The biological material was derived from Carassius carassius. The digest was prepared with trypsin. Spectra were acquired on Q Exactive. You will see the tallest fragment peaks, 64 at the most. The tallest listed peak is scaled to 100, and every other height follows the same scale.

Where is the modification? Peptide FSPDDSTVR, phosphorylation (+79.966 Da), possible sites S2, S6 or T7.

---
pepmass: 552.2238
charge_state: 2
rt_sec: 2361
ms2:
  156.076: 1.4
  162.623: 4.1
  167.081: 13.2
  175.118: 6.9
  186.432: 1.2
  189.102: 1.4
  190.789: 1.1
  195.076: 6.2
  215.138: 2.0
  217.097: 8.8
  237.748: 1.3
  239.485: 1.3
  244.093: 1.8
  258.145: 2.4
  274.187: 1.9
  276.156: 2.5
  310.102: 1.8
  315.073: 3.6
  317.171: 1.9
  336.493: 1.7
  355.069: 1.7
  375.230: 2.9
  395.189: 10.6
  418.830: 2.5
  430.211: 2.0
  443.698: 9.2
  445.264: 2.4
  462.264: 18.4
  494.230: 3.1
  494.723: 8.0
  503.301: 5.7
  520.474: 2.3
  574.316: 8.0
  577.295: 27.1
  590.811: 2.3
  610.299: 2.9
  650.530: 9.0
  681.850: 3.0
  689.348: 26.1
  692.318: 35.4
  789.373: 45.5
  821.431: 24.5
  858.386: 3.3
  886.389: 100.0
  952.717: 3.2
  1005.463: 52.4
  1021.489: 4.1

Answer: S2 (FS[Phospho]PDDSTVR). The signal assigned to y5 at 577.295, y6 at 692.318 and y7 at 789.373 is compatible with S2 and not with S6. y5 at 577.295, y6 at 692.318 and y7 at 789.373: consistent with S2, not with T7.

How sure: 99%
Peak annotations:
- y7, 789.37
- y6, 692.32
- y5, 577.30
- y4, 462.26
- y7++, 395.19
- b2-H3PO4, 217.10
- y1, 175.12
- b2, 315.07
- y8-H3PO4, 858.39
- y3, 375.23
- y2, 274.19